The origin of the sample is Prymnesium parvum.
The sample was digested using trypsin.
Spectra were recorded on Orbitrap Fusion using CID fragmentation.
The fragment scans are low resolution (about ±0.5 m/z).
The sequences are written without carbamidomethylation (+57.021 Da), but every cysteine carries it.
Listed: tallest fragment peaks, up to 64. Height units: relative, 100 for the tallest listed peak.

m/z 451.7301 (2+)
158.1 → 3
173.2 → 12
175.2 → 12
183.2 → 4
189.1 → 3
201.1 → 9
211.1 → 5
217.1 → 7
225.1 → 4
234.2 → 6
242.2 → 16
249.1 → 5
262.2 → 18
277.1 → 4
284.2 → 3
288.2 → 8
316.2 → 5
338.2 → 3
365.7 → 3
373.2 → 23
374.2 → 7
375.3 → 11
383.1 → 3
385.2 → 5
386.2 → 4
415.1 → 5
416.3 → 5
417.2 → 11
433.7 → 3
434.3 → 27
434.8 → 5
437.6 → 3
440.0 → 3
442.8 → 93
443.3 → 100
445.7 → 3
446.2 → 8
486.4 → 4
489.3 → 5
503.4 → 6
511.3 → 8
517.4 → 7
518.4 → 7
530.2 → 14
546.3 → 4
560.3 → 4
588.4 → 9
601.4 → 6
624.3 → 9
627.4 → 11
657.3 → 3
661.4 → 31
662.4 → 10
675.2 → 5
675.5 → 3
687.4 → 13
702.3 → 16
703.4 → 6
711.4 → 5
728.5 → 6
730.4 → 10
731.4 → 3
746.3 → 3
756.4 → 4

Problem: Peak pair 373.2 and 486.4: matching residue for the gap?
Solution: The gap comes to 113.2. The residue that fits is leucine or isoleucine (L/I), residue mass 113.1.

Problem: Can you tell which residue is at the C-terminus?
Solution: That is arginine (R).

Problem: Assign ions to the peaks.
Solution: 442.8 = p-H2O^2; 373.2 = y3; 530.2 = b5; 175.2 = y1; 173.2 = b2; 417.2 = b4; 627.4 = b6; 730.4 = y6; 374.2 = y3 iso1; 728.5 = b7; 601.4 = y5; 486.4 = y4; 731.4 = y6 iso1; 284.2 = b3-H2O; 158.1 = y1-NH3

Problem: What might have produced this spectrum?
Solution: ATEDIPTR
Certainty: high, 99%
Alternative assignments: none

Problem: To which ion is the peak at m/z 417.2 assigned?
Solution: The ion observed at m/z 417.2 is b4. It represents the first 4 residues (ATED), charge 1+.

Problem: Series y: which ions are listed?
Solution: y1, y3, y4, y5 and y6.